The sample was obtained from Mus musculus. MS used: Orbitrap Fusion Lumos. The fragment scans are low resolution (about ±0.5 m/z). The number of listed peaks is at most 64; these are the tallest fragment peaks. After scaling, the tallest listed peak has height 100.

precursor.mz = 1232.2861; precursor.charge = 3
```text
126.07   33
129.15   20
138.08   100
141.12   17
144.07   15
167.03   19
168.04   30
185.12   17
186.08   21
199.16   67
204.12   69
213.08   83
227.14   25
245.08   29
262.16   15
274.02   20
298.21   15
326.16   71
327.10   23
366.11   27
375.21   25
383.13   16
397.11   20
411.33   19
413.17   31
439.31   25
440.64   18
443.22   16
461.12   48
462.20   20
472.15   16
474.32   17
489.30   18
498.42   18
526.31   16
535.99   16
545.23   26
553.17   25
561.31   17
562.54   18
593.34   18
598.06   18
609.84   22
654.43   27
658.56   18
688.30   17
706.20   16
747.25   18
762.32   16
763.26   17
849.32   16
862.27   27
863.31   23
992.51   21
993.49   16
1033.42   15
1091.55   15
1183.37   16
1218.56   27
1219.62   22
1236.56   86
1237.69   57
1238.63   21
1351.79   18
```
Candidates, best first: no peptide assigned
Precursor neutral mass: 3693.836 Da